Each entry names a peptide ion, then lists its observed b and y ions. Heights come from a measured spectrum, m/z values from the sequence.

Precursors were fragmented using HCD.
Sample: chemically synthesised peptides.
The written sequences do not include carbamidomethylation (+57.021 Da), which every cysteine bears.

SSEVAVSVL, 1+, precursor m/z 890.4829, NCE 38
175.071[225] = b2, 304.114[1000] = b3, 403.182[592] = b4, 474.219[349] = b5

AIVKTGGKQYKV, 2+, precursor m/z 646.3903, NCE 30
185.128[605] = b2, 246.181[385] = y2, 284.197[163] = b3, 409.245[118] = y3, 504.795[457] = y9^2+
513.340[95] = b5, 523.803[89] = b10^2+, 554.330[560] = y10^2+, 587.851[1000] = b11^2+, 610.872[94] = y11^2+
779.441[335] = y7, 880.489[750] = y8, 883.536[101] = b9, 1008.584[378] = y9, 1046.599[257] = b10
1107.652[210] = y10

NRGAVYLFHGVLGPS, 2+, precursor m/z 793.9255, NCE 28
203.103[281] = y2, 260.124[134] = y3, 271.151[27] = b2, 373.208[126] = y4, 387.716[18] = b7^2+
399.210[13] = b4, 461.251[23] = b8^2+, 472.277[25] = y5, 498.278[60] = b5, 529.298[60] = y6
529.780[197] = b9^2+, 558.291[995] = b10^2+, 607.825[1000] = b11^2+, 661.342[71] = b6, 664.367[784] = b12^2+
666.357[136] = y7, 692.878[519] = b13^2+, 741.404[50] = b14^2+, 774.426[122] = b7, 813.425[59] = y8
921.494[213] = b8, 926.509[25] = y9, 1058.553[151] = b9, 1089.573[33] = y10, 1115.574[38] = b10
1214.643[91] = b11, 1316.700[13] = y13, 1327.727[31] = b12, 1384.748[56] = b13

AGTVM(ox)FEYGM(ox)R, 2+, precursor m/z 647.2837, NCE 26
175.119[169] = y1, 230.114[301] = b3, 329.182[139] = b4, 379.176[221] = y3, 483.196[148] = y7^2+
532.731[282] = y8^2+, 542.239[505] = y4, 583.254[125] = y9^2+, 671.282[359] = y5, 752.328[91] = b7
818.350[789] = y6, 965.386[1000] = y7, 1064.454[154] = y8

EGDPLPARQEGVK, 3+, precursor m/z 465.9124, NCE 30
147.113[80] = y1, 302.098[7] = b3, 303.203[26] = y3, 394.225[27] = y7^2+, 442.751[1000] = y8^2+
499.293[156] = y9^2+, 547.819[366] = y10^2+, 605.333[25] = y11^2+, 633.844[24] = y12^2+, 787.442[6] = y7
884.495[156] = y8, 997.579[6] = y9

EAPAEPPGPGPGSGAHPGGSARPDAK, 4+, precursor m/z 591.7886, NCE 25
147.113[14] = y1, 201.087[36] = b2, 218.150[70] = y2, 298.140[321] = b3, 369.177[49] = b4
478.251[103] = y10^2+, 487.911[196] = y16^3+, 498.219[126] = b5, 539.269[572] = y18^3+, 590.627[841] = y20^3+
595.272[369] = b6, 622.978[1000] = y21^3+, 654.326[43] = y14^2+, 682.837[50] = y15^2+, 689.672[43] = y23^3+
716.335[41] = b24^3+, 722.023[74] = y24^3+, 731.363[380] = y16^2+, 749.346[175] = b8, 759.874[147] = y17^2+
801.421[45] = y8, 808.400[138] = y18^2+, 836.911[103] = y19^2+, 885.438[70] = y20^2+, 903.421[59] = b10